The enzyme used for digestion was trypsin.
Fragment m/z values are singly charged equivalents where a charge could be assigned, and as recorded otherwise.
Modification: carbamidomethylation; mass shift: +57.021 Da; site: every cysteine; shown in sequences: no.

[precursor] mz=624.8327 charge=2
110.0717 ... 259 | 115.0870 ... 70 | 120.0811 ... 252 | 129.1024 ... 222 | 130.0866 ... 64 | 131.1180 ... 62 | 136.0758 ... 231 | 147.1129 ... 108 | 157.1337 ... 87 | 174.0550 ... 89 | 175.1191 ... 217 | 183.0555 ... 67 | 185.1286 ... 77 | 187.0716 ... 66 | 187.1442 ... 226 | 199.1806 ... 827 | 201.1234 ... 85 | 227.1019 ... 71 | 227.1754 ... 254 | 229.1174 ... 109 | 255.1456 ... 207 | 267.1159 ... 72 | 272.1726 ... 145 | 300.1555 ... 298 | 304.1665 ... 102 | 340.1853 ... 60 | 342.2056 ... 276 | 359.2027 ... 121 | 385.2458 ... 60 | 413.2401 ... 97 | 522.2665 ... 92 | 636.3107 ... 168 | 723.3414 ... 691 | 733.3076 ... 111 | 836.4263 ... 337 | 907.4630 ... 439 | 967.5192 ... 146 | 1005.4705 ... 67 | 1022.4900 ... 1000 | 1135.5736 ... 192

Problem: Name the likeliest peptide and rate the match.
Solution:
- ILDALSNYSPR | 99%

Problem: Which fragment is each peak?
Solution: 136.0758 imm. Y, 157.1337 int(AL-CO), 175.1191 y1, 185.1286 int(AL), 187.0716 int(DA), 199.1806 a2, 201.1234 int(LS), 227.1754 b2, 229.1174 int(LD), 255.1456 y2-NH3, 272.1726 y2, 300.1555 int(LDA), 342.2056 b3, 359.2027 y3, 385.2458 a4, 413.2401 b4, 522.2665 y4, 636.3107 y5, 723.3414 y6, 836.4263 y7, 907.4630 y8, 1005.4705 y9-NH3, 1022.4900 y9, 1135.5736 y10

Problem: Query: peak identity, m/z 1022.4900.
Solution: At m/z 1022.4900 the ion is y9, which denotes the last 9 residues (DALSNYSPR), charge 1+.

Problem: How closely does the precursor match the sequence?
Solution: Error -0.1 ppm vs. calculated m/z 624.8328.